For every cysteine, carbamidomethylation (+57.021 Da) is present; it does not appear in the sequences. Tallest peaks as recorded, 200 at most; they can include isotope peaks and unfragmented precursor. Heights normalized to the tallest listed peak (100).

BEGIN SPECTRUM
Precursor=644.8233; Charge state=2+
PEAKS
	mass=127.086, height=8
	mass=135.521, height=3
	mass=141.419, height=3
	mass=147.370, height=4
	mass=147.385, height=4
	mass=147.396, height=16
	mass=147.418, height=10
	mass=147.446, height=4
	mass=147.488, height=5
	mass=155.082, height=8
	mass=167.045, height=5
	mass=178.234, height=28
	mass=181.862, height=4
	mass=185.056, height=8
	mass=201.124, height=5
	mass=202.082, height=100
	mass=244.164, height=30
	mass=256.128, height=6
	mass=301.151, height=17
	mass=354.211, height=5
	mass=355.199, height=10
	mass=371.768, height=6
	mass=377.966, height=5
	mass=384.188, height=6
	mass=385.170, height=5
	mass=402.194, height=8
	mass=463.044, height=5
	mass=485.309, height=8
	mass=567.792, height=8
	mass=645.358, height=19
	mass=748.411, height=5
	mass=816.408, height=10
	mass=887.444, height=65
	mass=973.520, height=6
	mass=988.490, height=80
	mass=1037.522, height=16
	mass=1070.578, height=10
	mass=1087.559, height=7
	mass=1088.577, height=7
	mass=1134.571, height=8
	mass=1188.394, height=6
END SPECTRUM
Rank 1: SNVTADTDIQPK
Confidence: 0.99
Mods: none; Elemental formula: C53H89N15O22; Calculated mass: 1287.6307 Da; Bond coverage: 6 of 11; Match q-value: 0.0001; Protein: Nardilysin-like isoform X1 (LOC113503180, A0A7E5WKF1); Position in protein: 1120-1131; Organism: Trichoplusia ni; Order not shown by the fragments: S1-N2, D6-D8, I9-Q10, P11-K12
Peaks accounted for:
* 244.164 = y2
* 485.309 = y4
* 816.408 = y7
* 887.444 = y8
* 988.490 = y9
* 1087.559 = y10
* 202.082 = b2
* 301.151 = b3
* 402.194 = b4
* 354.211 = y3-H2O
* 355.199 = y3-NH3
* 185.056 = b2-NH3
* 384.188 = b4-H2O
* 385.170 = b4-NH3
* 201.124 = int. VT

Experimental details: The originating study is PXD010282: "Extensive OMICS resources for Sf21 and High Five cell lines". The study covers Spodoptera frugiperda and Trichoplusia ni. Experimental condition: strain: High Five; material: cells; extract: tryptic peptides, high pH reversed-phase prefractionated; method: MaxQuant Andromeda peak list, HCD FTMS. Protease: trypsin. Processing: isotope clusters collapsed and converted to charge 1; other peaks left as measured.